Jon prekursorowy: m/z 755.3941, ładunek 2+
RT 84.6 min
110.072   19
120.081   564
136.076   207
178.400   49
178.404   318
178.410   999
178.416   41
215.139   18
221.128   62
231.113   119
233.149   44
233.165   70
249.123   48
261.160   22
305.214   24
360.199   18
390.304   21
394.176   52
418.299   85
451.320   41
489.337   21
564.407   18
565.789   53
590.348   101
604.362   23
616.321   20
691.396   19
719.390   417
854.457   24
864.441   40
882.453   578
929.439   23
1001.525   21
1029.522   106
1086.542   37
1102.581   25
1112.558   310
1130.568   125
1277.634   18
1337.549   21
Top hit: (tmtpro)-IGDEYFTFIT
Match probability: 99%
Modified residues: a TMTpro tag on the N-terminus; Calculated mass: 1508.7724 Da; Mass error: +0.9 ppm; Backbone bonds with an ion: 7 of 9; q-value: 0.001; Taxon: Homo sapiens; Neutral mass: 1508.774 Da; Peptide ends: one end was not made by the enzyme
Matched peaks: 120.08 immonium F, 136.08 immonium Y, 215.14 y2-H2O+, 221.13 internal-FT-CO, 231.11 internal-FT-H2O, 233.15 y2+, 233.17 internal-FI-CO, 249.12 internal-FT, 261.16 internal-FI, 305.21 cleaved tag, 390.30 a1+, 418.30 b1+, 590.35 b3+, 691.40 a4+, 719.39 b4+, 854.46 a5+, 864.44 b5-H2O+, 882.45 b5+, 1001.53 a6+, 1029.52 b6+, 1102.58 a7+, 1112.56 b7-H2O+, 1130.57 b7+, 1277.63 b8+

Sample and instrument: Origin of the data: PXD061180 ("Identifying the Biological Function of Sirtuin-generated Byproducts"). Sample from Homo sapiens. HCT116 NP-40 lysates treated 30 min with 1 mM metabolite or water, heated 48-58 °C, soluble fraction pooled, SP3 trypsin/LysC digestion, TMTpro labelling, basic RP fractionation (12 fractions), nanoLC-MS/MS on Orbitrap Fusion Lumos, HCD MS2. Sample details: strain: HCT116; material: cell lysate; extract: soluble fraction after 48-58 °C heat gradient; multiplexed treatments: water control, O-acetyl-ADP-ribose, ADP-ribose, nicotinamide, NAD, AMP (1 mM each). Proteins were subjected to digestion with trypsin. Acquisition details: instrument Orbitrap Fusion Lumos, fragmentation HCD.